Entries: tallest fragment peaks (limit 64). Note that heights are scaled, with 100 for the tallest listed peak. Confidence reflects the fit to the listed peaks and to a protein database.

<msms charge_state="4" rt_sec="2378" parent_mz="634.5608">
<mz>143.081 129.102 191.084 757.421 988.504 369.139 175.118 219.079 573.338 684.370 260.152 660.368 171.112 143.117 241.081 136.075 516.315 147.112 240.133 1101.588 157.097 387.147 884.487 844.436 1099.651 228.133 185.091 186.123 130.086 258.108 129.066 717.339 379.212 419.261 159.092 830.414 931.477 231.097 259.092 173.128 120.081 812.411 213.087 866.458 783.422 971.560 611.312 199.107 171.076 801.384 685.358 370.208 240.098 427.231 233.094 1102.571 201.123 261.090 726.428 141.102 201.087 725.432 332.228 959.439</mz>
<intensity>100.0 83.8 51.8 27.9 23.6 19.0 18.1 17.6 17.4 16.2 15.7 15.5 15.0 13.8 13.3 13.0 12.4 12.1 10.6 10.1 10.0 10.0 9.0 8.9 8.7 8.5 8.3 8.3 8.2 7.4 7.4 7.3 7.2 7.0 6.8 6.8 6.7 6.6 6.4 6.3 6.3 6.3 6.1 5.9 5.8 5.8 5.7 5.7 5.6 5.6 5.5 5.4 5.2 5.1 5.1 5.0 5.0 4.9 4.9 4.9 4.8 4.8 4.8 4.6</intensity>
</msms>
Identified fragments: 147.112 y1, 332.228 y3, 419.261 y4, 516.315 y5, 573.338 y6, 660.368 y7, 757.421 y8, 379.212 y8²⁺, 931.477 y10, 988.504 y11, 1101.588 y12, 219.079 b2, 129.102 y1-H2O, 130.086 y1-NH3, 370.208 y8-H2O²⁺, 191.084 a2
Proposed sequence: SMEEQLSKEDEKLGSSPSGPSGKK [very strong]
Modifications: none
Precursor error: -1.1 ppm
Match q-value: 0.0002
Measured neutral mass: 2534.214 Da
Order not fixed by the main ion series: S1-M2, E3-K12, G22-K23

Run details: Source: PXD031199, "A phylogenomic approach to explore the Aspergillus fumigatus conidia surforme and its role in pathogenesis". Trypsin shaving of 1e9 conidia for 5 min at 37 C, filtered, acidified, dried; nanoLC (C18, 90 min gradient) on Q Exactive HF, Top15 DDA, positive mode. Proteolysis: trypsin. The mass spectrometer used for acquisition was Q Exactive HF.